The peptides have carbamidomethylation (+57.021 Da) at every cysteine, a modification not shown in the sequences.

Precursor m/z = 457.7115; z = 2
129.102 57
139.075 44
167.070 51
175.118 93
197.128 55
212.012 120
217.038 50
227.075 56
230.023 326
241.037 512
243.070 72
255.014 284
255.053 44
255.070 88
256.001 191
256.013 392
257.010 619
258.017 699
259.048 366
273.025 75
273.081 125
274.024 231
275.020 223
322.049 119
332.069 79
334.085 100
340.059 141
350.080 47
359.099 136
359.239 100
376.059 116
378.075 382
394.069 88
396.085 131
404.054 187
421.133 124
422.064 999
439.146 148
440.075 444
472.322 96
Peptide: [Gln->pyro-Glu]-QLEEEQR (about even)
Neutral mass: 913.408 Da
Peaks accounted for: 175.118 -> y1, 197.128 -> a2

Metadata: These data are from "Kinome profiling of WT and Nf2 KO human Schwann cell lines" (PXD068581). The specimen is from Homo sapiens. The sample: strain: hTERT ipn02.3 2lambda Schwann cell line; material: cultured Schwann cells; genotype: NF2 knockout; clone: NF2 knockout clone 3; medium: DMEM with 10% fetal bovine serum; extract: multiplexed kinase inhibitor bead (MIB) enrichment. The proteins underwent trypsin digestion. MS instrument: Q Exactive HF | fragmentation: HCD.